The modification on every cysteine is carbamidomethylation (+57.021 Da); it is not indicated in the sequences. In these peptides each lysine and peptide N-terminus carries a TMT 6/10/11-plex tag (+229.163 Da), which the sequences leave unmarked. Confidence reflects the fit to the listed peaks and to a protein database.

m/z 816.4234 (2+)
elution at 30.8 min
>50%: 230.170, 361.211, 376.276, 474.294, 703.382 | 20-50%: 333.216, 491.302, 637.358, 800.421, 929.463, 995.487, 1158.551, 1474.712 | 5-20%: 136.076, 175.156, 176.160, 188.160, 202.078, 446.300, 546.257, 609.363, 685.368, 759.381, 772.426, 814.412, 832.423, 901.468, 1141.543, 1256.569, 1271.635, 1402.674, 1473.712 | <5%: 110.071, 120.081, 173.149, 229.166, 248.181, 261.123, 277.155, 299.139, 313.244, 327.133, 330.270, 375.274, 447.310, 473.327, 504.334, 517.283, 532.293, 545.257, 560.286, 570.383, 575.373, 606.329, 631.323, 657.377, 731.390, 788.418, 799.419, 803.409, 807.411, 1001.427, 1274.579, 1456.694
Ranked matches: {"MIYYEPDDK": "99%"}
Mods: only the fixed ones | Precursor error: +0.2 ppm | Cleavages seen: 8 of 8 | Observed mass: 1630.832 Da
Peak annotations: 376.276 y1+, 491.302 y2+, 606.329 y3+, 703.382 y4+, 832.423 y5+, 995.487 y6+, 1158.551 y7+, 1271.635 y8+, 361.211 b1+, 474.294 b2+, 637.358 b3+, 800.421 b4+, 929.463 b5+, 1141.543 b7+, 1256.569 b8+, 685.368 y4-H2O+, 814.412 y5-H2O+, 333.216 a1+, 446.300 a2+, 609.363 a3+, 772.426 a4+, 901.468 a5+, 807.411 precursor-H2O++, 277.155 int. IY, 299.139 int. YY-CO, 327.133 int. YY, 136.076 imm(Y), 230.170 cleaved tag

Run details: Source organism: Chryseobacterium sp. P567. Conditions of this sample: strain: WX1; material: cells; time: 24 h; medium: doxycycline degradation medium. The protease used was trypsin. Spectra from Orbitrap Exploris 480, fragmentation method HCD.